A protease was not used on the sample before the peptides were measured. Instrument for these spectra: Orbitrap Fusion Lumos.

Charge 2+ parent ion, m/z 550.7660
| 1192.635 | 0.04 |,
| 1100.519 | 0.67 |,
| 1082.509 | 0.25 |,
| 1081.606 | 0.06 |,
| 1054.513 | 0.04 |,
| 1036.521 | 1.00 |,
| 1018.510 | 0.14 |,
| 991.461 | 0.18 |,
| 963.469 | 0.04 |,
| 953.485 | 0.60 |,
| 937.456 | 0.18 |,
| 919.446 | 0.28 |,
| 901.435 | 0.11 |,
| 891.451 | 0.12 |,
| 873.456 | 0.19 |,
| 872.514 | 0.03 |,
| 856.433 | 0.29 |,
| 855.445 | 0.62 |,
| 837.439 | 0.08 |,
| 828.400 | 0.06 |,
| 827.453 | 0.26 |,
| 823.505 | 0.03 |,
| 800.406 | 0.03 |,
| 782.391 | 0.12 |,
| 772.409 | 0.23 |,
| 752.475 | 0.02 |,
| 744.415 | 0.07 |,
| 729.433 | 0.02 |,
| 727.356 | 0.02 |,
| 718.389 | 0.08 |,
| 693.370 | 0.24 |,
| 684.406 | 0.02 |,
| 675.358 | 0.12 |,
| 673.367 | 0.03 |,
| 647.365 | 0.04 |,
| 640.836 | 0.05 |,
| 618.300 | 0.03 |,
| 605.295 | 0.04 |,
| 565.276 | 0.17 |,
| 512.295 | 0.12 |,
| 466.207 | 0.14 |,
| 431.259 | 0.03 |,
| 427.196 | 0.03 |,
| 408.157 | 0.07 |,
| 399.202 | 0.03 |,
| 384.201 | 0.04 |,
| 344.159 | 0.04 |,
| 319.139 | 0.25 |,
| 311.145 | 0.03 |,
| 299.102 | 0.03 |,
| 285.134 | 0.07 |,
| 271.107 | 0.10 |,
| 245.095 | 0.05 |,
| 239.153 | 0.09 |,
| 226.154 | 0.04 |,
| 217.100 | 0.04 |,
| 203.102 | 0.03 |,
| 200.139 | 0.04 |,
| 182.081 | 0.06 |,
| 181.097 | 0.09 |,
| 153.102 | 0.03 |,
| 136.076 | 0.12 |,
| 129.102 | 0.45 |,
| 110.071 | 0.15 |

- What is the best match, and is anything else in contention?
  M[+15.9949]PYKVFHY 99%

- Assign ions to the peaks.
  182.081 is y1 | 319.139 is y2 | 466.207 is y3 | 565.276 is y4 | 693.370 is y5 | 856.433 is y6 | 953.485 is y7 | 245.095 is b2 | 408.157 is b3 | 782.391 is b6 | 919.446 is b7 | 181.097 is b2-64 | 344.159 is b3-64 | 618.300 is b5-17 | 718.389 is b6-64 | 855.445 is b7-64 | 901.435 is b7-18 | 217.100 is a2 | 891.451 is a7 | 1100.519 is prec | 384.201 is internal-VFH | 512.295 is internal-KVFH | 772.409 is internal-PYKVFH | 110.071 is imm H | 136.076 is imm Y

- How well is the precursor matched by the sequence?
  theoretical_mz=550.7653; error=+1.2 ppm.